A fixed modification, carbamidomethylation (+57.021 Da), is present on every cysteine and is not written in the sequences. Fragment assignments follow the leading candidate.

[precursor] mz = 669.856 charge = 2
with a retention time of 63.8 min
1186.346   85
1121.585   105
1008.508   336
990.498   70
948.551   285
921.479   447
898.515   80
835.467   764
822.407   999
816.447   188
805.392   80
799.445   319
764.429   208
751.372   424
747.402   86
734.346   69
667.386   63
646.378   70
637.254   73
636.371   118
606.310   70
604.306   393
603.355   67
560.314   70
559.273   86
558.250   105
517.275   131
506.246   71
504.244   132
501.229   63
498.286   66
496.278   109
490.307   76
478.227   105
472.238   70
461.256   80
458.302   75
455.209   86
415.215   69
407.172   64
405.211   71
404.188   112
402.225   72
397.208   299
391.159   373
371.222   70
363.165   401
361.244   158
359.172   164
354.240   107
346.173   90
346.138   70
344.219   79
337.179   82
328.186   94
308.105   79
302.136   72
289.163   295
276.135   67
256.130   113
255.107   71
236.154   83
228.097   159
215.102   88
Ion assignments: y3 +TIK at 361.24, y5 +FQ at 636.37, y6 +Q at 764.43, y7 +A at 835.47, y8 +L at 948.55, b2 +[Acetyl]-AN at 228.10, b3 +Y at 391.16, b4 +L at 504.24, y3-NH3 at 344.22, y6-NH3 at 747.40, b5-NH3 at 558.25, a3 at 363.17
Sequence: [Acetyl]-ANYLAQFQTIK, 99%
Modifications: acetylation on the N-terminus | Formula: C62H95N15O18 | Theoretical neutral mass: 1337.6980 Da | Intensity explained: 28% | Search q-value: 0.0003 | Precursor neutral mass: 1337.697 Da | Order taken from the database: A1-N2, F7-Q8, T9-K11
Likely interfering peptide: DVLSVAFSLDNR, charge 2, m/z 668.35; its peaks: b2 at 215.10, y2 at 289.16, b3 at 328.19, y3 at 404.19, b4 at 415.22, y4 at 517.28, y5 at 604.31, y6 at 751.37, y7 at 822.41, y8 at 921.48, y9 at 1008.51

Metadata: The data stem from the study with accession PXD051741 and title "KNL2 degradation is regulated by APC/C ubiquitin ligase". Taxon: Arabidopsis thaliana. Sample details: extract: IgG bead affinity purification, in-gel tryptic digest. The proteins underwent trypsin digestion. These spectra were measured on maXis.